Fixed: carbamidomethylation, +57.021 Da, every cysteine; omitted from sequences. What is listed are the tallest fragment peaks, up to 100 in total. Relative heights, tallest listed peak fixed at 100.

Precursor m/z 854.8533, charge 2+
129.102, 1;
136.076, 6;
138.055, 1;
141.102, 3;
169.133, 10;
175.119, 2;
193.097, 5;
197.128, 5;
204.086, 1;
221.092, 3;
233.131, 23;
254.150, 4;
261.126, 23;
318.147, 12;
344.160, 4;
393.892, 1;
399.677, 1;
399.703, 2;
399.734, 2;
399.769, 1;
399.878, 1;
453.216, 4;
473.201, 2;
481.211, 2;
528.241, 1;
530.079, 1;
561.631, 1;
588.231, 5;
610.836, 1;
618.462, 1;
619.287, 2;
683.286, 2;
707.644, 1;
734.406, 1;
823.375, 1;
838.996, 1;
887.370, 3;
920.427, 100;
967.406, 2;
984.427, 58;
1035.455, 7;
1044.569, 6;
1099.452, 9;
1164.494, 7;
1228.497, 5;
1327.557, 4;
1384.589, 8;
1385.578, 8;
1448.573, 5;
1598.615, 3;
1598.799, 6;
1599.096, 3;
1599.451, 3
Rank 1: M[+15.9949]LGYEDPGFTEM[+15.9949]MR, tentative, 50% / M[+15.9949]LGYEDPGFTEMM[+15.9949]R, tentative, 45%
Species: Schistosoma mansoni
Ion assignments for the leading candidate: y8-CH4SO = 920.427, y8 = 984.427, a2 = 233.131, b2 = 261.126, b3 = 318.147, y9 = 1099.452, y12-CH4SO = 1384.589, y10-CH4SO = 1164.494, y9-CH4SO = 1035.455, imm. Y = 136.076, y12 = 1448.573, b2-CH4SO = 197.128, y10 = 1228.497, internal GY-CO = 193.097, b3-CH4SO = 254.150, a4 = 453.216, y11-CH4SO = 1327.557, internal GY = 221.092, y7 = 887.370, y5 = 683.286, y5-CH4SO = 619.287, y8-NH3 = 967.406, b4 = 481.211, y1 = 175.119, y7-CH4SO = 823.375

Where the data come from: The sample analysed here came from Schistosoma mansoni. Sample conditions: material: esophageal fragment of adult worm; time: adult, 45 days after mouse infection. Peptides were produced with trypsin as the protease. The experiment used Q Exactive HF as its mass spectrometer.